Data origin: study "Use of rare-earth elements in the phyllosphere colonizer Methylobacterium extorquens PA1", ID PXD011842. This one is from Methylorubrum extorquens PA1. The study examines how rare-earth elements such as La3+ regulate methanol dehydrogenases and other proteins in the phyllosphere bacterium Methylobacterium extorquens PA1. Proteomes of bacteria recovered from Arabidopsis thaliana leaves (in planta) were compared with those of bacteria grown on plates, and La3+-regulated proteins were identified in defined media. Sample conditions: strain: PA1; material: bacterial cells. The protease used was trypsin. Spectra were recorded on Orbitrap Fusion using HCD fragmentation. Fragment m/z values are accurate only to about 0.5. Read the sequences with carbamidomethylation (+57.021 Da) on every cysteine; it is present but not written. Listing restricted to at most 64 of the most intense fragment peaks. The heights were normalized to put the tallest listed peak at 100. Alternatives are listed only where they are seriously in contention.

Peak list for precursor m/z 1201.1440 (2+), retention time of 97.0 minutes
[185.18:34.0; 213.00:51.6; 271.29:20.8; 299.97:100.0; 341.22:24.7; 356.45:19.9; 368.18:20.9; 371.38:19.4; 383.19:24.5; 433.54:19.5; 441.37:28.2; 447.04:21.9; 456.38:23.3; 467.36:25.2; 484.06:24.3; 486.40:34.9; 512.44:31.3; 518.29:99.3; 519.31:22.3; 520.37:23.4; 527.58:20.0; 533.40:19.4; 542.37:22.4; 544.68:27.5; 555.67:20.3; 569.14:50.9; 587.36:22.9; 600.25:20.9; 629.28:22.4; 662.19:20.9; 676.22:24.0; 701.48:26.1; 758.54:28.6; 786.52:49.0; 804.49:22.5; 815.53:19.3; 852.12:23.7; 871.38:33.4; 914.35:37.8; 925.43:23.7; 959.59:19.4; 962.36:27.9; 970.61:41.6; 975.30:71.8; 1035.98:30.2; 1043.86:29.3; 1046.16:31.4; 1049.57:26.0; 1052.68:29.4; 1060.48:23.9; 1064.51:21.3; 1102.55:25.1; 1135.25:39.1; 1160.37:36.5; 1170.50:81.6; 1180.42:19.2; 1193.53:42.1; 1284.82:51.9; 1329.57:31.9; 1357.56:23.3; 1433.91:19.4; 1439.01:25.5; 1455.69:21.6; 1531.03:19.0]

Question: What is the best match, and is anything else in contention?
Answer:
* ADLVSTLNGVFNANAVVVVAHYK (prob. 0.99)

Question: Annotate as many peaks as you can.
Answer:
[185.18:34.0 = ?; 213.00:51.6 = ?; 271.29:20.8 = ?; 299.97:100.0 = b3; 341.22:24.7 = ?; 356.45:19.9 = ?; 368.18:20.9 = ?; 371.38:19.4 = ?; 383.19:24.5 = ?; 433.54:19.5 = ?; 441.37:28.2 = ?; 447.04:21.9 = y3; 456.38:23.3 = ?; 467.36:25.2 = ?; 484.06:24.3 = ?; 486.40:34.9 = b5; 512.44:31.3 = ?; 518.29:99.3 = y4; 519.31:22.3 = y4 13C; 520.37:23.4 = ?; 527.58:20.0 = ?; 533.40:19.4 = ?; 542.37:22.4 = ?; 544.68:27.5 = ?; 555.67:20.3 = ?; 569.14:50.9 = b6-H2O; 587.36:22.9 = b6; 600.25:20.9 = y5-NH3; 629.28:22.4 = ?; 662.19:20.9 = ?; 676.22:24.0 = ?; 701.48:26.1 = ?; 758.54:28.6 = ?; 786.52:49.0 = ?; 804.49:22.5 = ?; 815.53:19.3 = y7; 852.12:23.7 = ?; 871.38:33.4 = b9; 914.35:37.8 = y8; 925.43:23.7 = ?; 959.59:19.4 = ?; 962.36:27.9 = ?; 970.61:41.6 = b10; 975.30:71.8 = ?; 1035.98:30.2 = ?; 1043.86:29.3 = ?; 1046.16:31.4 = ?; 1049.57:26.0 = ?; 1052.68:29.4 = ?; 1060.48:23.9 = ?; 1064.51:21.3 = ?; 1102.55:25.1 = ?; 1135.25:39.1 = ?; 1160.37:36.5 = ?; 1170.50:81.6 = y11; 1180.42:19.2 = ?; 1193.53:42.1 = ?; 1284.82:51.9 = y12; 1329.57:31.9 = ?; 1357.56:23.3 = ?; 1433.91:19.4 = ?; 1439.01:25.5 = ?; 1455.69:21.6 = ?; 1531.03:19.0 = y14]

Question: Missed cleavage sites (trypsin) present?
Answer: No, none.

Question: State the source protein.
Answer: Large ribosomal subunit protein uL10 (rplJ, A9W8N6), residues 7 to 29.

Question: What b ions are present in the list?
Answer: b3, b5, b6, b9 and b10.